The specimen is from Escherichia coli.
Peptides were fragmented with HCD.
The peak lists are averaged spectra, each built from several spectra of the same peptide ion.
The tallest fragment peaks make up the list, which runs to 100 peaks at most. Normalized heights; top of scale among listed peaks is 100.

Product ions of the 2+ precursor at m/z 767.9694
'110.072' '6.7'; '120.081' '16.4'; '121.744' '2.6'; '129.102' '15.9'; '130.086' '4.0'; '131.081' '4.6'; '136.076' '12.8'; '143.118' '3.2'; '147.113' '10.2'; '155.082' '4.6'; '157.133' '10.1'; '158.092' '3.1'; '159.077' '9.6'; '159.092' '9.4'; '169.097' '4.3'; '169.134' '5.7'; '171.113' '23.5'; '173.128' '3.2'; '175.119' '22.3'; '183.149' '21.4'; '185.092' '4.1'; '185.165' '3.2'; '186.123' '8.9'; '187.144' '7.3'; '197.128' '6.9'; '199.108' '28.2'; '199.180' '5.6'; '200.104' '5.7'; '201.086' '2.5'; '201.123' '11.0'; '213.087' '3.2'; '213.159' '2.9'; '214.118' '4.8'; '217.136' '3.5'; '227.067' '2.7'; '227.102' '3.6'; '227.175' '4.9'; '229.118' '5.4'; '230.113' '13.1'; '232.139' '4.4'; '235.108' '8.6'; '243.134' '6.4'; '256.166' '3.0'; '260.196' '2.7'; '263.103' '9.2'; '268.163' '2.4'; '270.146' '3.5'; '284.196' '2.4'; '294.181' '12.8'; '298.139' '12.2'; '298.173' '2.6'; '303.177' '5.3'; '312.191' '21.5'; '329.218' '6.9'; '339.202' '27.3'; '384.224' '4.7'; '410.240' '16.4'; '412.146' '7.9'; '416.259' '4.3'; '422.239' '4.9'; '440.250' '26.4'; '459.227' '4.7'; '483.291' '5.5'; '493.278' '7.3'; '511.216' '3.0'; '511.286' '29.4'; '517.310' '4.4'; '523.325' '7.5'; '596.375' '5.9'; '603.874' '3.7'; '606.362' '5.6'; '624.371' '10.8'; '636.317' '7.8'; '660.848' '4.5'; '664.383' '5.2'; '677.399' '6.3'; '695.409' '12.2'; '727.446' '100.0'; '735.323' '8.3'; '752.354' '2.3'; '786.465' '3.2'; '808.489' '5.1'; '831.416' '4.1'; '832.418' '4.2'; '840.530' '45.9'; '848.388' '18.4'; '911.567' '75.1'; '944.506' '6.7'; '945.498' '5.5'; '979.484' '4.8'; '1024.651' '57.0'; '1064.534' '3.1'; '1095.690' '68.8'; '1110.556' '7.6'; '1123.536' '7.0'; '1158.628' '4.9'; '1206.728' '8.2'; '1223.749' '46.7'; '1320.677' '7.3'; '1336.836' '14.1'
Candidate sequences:
1. TPIQALALPLTLAGR | 99%
Intensity explained: 64% | Protein: ATP-dependent RNA helicase RhlB (rhlB, P0A8J8) | Residues: 33-47 | Species: Escherichia coli
Peak labels:
* 158.09 = y(1)-NH3
* 171.11 = a(2)
* 175.12 = y(1)
* 199.11 = b(2)
* 200.10 = internal QA
* 232.14 = y(2)
* 256.17 = internal ALA
* 284.20 = a(3)
* 294.18 = b(3)-H2O
* 303.18 = y(3)
* 312.19 = b(3)
* 339.20 = internal PIQ
* 384.22 = internal QALA
* 410.24 = internal PIQA
* 416.26 = y(4)
* 422.24 = b(4)-H2O
* 440.25 = b(4)
* 483.29 = a(5)
* 493.28 = b(5)-H2O
* 511.29 = b(5)
* 517.31 = y(5)
* 523.33 = internal PIQAL
* 596.38 = a(6)
* 606.36 = b(6)-H2O
* 624.37 = b(6)
* 677.40 = b(7)-H2O
* 695.41 = b(7)
* 727.45 = y(7)
* 808.49 = b(8)
* 840.53 = y(8)
* 911.57 = y(9)
* 1024.65 = y(10)
* 1095.69 = y(11)
* 1206.73 = y(12)-NH3
* 1223.75 = y(12)
* 1336.84 = y(13)